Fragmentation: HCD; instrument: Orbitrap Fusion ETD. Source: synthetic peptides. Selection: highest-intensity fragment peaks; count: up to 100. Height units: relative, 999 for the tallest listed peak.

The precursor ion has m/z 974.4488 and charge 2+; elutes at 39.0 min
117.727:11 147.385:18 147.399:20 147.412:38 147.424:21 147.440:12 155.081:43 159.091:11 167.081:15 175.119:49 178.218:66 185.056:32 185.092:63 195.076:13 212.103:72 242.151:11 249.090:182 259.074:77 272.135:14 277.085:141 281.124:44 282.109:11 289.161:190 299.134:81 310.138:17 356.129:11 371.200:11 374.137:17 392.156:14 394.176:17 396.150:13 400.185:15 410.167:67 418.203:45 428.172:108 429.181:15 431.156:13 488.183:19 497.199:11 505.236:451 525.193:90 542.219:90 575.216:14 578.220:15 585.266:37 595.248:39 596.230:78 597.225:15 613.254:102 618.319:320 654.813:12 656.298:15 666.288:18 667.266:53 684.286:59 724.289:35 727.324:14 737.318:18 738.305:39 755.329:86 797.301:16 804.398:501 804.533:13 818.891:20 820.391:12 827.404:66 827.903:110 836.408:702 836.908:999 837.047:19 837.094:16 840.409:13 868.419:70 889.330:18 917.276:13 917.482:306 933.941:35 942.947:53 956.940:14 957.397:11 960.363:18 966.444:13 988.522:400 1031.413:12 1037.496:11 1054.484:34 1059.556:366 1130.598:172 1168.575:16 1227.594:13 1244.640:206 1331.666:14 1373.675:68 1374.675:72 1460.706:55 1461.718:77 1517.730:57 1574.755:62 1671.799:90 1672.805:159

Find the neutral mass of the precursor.
A neutral mass of 1946.883 Da follows from (m/z − 1.00728) × 2.

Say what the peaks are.
155.081: internal PG, 159.091: imm. W, 175.119: y1, 212.103: internal PGG, 249.090: a2, 259.074: b2-H2O, 272.135: y3-NH3, 277.085: b2, 289.161: y3, 299.134: internal PGGS, 310.138: b3-CH4SO, 356.129: b3-H2O, 374.137: b3, 418.203: y4, 428.172: internal PGGSE, 429.181: internal PGGSE M+1, 431.156: b4, 488.183: b5, 505.236: y5, 542.219: internal PGGSEN, 575.216: b6, 618.319: y6, 804.398: y7, 827.404: y17-H2O²⁺, 827.903: y17-NH3²⁺, 836.408: y17²⁺, 836.908: y17²⁺ M+1, 889.330: b9, 917.482: y8, 960.363: b10, 988.522: y9, 1031.413: b11, 1059.556: y10, 1130.598: y11, 1227.594: y12-NH3, 1244.640: y12, 1373.675: y13, 1374.675: y13 M+1, 1460.706: y14, 1461.718: y14 M+1, 1517.730: y15, 1574.755: y16, 1671.799: y17, 1672.805: y17 M+1

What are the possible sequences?
M[Oxidation]EPGGSENAAALWISEGGR, near certain

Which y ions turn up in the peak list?
y1, y3, y4, y5, y6, y7, y8, y9, y10, y11, y12, y13, y14, y15, y16 and y17.

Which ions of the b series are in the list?
b2, b3, b4, b5, b6, b9, b10 and b11.

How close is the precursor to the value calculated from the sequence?
+2.0 ppm, based on a calculated m/z of 974.4469.

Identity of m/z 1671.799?
Assignment for m/z 1671.799: y17, i.e. the last 17 residues (PGGSENAAALWISEGGR), charge 1+.